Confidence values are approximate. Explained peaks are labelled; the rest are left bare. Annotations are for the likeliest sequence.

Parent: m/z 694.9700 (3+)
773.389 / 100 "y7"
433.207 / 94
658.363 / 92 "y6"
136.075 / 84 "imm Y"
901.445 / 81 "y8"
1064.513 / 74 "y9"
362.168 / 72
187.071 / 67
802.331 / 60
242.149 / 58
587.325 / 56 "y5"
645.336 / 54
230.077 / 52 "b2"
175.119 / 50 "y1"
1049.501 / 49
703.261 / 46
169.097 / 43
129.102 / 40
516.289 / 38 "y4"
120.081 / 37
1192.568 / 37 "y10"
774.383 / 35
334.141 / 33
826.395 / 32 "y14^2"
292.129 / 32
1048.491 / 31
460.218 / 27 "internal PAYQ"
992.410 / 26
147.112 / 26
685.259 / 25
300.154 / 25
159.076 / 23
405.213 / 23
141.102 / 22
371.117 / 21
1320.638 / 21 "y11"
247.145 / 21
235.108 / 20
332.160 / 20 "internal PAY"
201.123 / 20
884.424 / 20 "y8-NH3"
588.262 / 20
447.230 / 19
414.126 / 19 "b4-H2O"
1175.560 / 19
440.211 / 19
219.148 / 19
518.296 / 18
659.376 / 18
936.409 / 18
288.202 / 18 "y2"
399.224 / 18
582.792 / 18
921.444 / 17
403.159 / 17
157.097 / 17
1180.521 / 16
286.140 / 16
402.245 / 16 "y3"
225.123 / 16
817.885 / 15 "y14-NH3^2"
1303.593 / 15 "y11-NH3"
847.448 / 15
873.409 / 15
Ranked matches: {"[Carbamyl]-GESDPAYQQYQDAANNLR": "99%"}
Mods: carbamylation on the N-terminus | Precursor mass error: -7.5 ppm | Backbone bonds with an ion: 13 of 17 | Neutral mass: 2081.888 Da

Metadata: The sample was taken from Homo sapiens. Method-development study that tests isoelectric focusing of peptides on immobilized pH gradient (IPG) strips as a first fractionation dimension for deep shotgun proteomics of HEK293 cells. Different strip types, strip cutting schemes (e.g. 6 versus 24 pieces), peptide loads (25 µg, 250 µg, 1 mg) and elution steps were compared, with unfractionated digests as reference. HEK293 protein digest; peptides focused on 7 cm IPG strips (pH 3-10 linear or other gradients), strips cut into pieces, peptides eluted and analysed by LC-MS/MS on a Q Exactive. Sample details: run type: fraction series; strain: HEK293; material: cells; dose: 250 µg peptide; fraction: 01. Proteins were cut into peptides with trypsin. The fragments were produced by HCD.